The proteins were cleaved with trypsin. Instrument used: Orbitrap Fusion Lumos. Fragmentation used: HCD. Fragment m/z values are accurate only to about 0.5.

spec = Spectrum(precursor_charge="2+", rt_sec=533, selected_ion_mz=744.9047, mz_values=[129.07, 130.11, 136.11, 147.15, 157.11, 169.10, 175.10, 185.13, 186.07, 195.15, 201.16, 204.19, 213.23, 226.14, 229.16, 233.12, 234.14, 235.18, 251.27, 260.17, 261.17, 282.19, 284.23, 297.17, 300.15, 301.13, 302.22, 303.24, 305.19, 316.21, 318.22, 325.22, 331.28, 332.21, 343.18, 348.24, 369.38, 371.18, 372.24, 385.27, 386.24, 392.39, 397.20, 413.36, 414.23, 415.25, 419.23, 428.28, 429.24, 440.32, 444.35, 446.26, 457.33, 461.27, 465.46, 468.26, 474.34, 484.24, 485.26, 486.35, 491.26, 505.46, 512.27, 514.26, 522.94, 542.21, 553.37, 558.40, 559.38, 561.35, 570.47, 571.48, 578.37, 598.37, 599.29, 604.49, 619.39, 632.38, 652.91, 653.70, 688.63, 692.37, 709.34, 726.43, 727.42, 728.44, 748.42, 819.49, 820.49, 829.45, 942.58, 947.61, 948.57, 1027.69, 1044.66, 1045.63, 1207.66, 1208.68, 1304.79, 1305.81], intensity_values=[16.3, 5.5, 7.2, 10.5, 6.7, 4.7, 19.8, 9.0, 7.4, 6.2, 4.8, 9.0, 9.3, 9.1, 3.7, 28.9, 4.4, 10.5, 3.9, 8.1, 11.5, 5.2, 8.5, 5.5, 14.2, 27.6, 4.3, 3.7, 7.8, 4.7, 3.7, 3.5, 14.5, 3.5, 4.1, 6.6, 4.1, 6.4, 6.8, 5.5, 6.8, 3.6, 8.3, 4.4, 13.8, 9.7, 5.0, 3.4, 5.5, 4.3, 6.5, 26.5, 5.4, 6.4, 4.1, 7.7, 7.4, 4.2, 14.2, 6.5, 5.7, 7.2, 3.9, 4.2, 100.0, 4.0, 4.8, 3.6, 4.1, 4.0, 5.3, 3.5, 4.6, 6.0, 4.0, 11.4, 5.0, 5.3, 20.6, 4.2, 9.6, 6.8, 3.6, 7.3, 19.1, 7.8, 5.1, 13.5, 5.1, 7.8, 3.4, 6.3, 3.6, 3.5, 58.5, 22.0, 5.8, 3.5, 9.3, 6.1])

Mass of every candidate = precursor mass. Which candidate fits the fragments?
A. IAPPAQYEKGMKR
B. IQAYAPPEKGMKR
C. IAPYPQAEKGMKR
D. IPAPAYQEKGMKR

It is C, IAPYPQAEKGMKR. Matched fragment ions of the b and y series: 13 for A, 7 for B, 18 for C and 9 for D.

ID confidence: 99%
Assignments: 522.94 is y9++, 1044.66 is y9+, 1045.63 is y9+ isotope, 652.91 is y11++, 175.10 is y1+, 819.49 is y7+, 604.49 is y10++, 688.63 is y12++, 1304.79 is y11+, 185.13 is b2+, 136.11 is Imm-Y, 947.61 is y8+, 1305.81 is y11+ isotope, 1207.66 is y10+, 491.26 is y4+, 282.19 is b3+, 820.49 is y7+ isotope, 748.42 is y6+, 619.39 is y5+, 542.21 is b5+, 948.57 is y8+ isotope, 1208.68 is y10+ isotope